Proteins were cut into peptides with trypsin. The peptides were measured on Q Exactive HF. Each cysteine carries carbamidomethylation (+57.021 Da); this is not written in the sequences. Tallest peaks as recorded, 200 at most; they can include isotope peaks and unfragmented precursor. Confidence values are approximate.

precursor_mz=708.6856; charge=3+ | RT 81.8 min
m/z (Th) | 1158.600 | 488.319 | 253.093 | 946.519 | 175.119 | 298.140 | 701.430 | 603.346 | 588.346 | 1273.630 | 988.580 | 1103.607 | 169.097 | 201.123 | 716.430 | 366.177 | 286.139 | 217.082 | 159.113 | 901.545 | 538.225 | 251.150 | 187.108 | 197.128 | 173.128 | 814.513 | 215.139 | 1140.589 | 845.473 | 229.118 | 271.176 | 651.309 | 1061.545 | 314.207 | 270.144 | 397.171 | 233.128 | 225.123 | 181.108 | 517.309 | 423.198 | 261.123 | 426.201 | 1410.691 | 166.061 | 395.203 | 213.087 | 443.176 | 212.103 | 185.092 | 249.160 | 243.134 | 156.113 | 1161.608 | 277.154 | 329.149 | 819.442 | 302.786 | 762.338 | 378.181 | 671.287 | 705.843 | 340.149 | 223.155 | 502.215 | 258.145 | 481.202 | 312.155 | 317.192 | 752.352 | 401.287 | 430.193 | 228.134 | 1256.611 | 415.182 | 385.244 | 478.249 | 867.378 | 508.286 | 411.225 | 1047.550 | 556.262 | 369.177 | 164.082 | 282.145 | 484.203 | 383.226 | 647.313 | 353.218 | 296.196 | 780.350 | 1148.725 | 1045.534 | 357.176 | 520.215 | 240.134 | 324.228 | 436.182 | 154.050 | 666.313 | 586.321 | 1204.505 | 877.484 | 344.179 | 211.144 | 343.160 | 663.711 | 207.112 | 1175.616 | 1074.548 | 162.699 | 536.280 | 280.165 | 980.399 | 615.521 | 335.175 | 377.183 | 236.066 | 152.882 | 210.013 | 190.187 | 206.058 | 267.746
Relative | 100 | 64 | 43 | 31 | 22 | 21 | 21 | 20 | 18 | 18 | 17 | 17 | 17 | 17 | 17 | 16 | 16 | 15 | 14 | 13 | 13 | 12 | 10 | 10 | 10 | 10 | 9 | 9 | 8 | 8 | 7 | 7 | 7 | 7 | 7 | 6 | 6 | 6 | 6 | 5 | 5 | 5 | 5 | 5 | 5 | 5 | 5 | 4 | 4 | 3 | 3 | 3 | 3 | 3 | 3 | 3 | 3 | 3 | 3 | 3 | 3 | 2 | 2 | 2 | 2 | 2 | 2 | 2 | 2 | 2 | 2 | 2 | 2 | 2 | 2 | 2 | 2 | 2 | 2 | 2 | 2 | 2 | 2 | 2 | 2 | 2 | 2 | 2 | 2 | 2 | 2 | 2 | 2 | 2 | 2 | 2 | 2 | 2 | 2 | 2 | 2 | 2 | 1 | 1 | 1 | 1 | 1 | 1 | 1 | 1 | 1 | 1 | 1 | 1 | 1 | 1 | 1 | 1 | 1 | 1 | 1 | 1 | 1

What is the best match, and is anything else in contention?
VSELGDIHDPDTEIDSILR [almost certain]

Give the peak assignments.
y1 +R = 175.119; y3 +IL = 401.287; y4 +S = 488.319; y5 +D = 603.346; y6 +I = 716.430; y7 +E = 845.473; y8 +T = 946.519; y9 +D = 1061.545; y10 +P = 1158.600; y11 +D = 1273.630; y12 +H = 1410.691; y12(2+) = 705.843; b2 +VS = 187.108; y2-17 = 271.176; y5-17 = 586.321; y10-18 = 1140.589; y11-17 = 1256.611; b2-18 = 169.097; b3-18 = 298.140; b4-18 = 411.225; b14-18(2+) = 752.352; a2 = 159.113; internal SI-28 = 173.128; internal DP-28 = 185.092; internal SI = 201.123; internal DP = 213.087; internal EL-28 = 215.139; internal SE = 217.082; internal IH-28 = 223.155; internal EL-18 = 225.123; internal DI = 229.118; internal EL = 243.134; internal IH = 251.150; internal HD = 253.093; internal LGD = 286.139; internal SIL-18 = 296.196; internal SIL = 314.207; internal TEI = 344.179; internal DIH = 366.177; internal ELGD = 415.182; internal GDIH = 423.198; internal PDTE = 443.176; internal DIHD = 481.202; internal PDTEI = 556.262; internal PDTEID = 671.287

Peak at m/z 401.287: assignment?
The peak at m/z 401.287 is assigned to y3, which represents the last 3 residues (ILR), charge 1+.

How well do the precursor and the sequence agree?
Using the theoretical m/z of 708.6867, one obtains an error of -1.5 ppm.

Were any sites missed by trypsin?
No missed sites.